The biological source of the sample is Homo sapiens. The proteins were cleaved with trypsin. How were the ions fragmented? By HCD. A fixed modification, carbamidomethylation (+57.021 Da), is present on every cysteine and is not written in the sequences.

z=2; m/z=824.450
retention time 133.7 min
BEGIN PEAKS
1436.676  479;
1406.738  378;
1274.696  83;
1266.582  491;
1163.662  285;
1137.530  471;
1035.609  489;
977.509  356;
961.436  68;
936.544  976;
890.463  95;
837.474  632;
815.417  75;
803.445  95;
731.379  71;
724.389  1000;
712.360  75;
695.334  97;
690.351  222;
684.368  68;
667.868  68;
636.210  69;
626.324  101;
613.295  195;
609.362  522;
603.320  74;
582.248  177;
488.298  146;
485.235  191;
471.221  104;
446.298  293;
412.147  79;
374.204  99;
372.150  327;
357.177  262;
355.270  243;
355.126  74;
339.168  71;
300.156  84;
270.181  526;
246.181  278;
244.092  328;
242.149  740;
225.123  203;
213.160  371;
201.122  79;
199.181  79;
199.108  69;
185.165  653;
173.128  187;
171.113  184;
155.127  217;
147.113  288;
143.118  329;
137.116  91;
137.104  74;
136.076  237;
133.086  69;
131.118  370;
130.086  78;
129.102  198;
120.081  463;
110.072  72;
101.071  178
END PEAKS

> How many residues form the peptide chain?
Peptide length = 14 residues.

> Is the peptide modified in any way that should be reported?
Yes, report deamidation on N9.

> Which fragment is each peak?
147.113	y1
246.181	y2
446.298	y4
609.362	y5
724.389	y6
837.474	y7
936.544	y8
1035.609	y9
1163.662	y10
1406.738	y12
242.149	b2
357.177	b3
485.235	b4
613.295	b5
712.360	b6
129.102	y1-H2O
130.086	y1-NH3
1274.696	y11-NH3
225.123	b2-NH3
339.168	b3-H2O
695.334	b6-NH3
684.368	a6
173.128	internal SI-CO
185.165	internal VI-CO
201.122	internal SI
213.160	internal VI
244.092	internal QD
372.150	internal QDQ
471.221	internal DQQV
101.071	Imm-Q
136.076	Imm-Y

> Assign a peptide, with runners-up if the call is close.
LQDQQVVIN[Deamidated]YSIVK
Reliability: firm, 99%

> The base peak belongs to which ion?
The signal at m/z 724.389 is annotated y6: the last 6 residues (NYSIVK), charge 1+.

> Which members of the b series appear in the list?
b2, b3, b4, b5 and b6.

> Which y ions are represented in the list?
y1, y2, y4, y5, y6, y7, y8, y9, y10 and y12.